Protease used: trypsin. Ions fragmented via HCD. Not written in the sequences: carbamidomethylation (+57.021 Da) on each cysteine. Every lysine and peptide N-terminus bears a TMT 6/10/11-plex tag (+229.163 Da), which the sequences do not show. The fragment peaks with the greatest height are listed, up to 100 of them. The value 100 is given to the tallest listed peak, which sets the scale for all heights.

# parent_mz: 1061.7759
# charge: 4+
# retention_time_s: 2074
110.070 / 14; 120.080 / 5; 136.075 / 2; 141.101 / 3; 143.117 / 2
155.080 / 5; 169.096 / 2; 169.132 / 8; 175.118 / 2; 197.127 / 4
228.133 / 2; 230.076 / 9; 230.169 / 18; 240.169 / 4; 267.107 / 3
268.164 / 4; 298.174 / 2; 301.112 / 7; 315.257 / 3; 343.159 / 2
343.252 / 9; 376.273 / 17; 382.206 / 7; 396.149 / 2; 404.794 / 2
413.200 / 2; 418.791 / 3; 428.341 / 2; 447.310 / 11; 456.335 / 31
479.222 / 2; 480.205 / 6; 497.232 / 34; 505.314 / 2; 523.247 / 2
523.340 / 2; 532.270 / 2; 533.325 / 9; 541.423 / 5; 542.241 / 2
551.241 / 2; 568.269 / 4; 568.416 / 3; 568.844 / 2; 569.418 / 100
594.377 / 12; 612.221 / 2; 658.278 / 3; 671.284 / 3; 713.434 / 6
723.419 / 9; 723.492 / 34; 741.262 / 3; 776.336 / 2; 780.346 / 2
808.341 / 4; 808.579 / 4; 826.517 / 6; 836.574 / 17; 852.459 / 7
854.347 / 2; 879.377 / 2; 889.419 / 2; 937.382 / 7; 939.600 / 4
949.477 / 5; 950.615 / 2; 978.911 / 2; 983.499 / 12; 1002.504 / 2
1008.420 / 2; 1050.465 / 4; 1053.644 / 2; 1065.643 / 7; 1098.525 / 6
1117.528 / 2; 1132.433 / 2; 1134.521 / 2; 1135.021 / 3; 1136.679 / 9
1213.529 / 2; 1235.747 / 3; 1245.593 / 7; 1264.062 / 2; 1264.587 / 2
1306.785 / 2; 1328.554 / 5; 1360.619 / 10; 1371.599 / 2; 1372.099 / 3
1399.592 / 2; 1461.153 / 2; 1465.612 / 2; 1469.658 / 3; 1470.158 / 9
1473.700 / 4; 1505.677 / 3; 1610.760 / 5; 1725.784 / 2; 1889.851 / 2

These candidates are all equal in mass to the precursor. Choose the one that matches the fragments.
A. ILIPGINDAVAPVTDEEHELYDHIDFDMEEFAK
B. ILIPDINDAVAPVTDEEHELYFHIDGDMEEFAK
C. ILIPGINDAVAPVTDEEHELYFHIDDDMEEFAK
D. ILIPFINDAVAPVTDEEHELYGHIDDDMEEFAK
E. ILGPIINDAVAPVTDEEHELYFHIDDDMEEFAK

Result: A, ILIPGINDAVAPVTDEEHELYDHIDFDMEEFAK.

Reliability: very strong, 99%
Assigned peaks: imm H (110.07) | imm F (120.08) | imm Y (136.08) | internal-AP-CO (141.10) | internal-PG (155.08) | internal-AP (169.10) | internal-PV-CO (169.13) | internal-PV (197.13) | internal-IN (228.13) | internal-ND (230.08) | intact tag (230.17) | internal-EH (267.11) | internal-IPG (268.16) | internal-PVT (298.17) | internal-NDA (301.11) | a1 (315.26) | internal-IND (343.16) | b1 (343.25) | y1 (376.27) | internal-PGIN (382.21) | internal-EEH (396.15) | internal-PVTD (413.20) | a2 (428.34) | y2 (447.31) | b2 (456.34) | internal-PGIND (497.23) | a3 (541.42) | internal-PVTDE (542.24) | internal-PGINDA (568.27) | b3 (569.42) | y3 (594.38) | internal-PVTDEE (671.28) | y4 (723.42) | b5 (723.49) | a6 (808.58) | b6 (836.57) | y5 (852.46) | b7 (950.62) | y6 (983.50) | b8 (1065.64) | y7 (1098.53) | y16++ (1134.52) | y16++ isotope (1135.02) | b9 (1136.68) | b10 (1235.75) | y8 (1245.59) | b11 (1306.79) | y9 (1360.62) | y20++ (1371.60) | y20++ isotope (1372.10) | y22-NH3++ (1461.15) | y22++ (1469.66) | y22++ isotope (1470.16) | y10 (1473.70) | y11 (1610.76) | y12 (1725.78)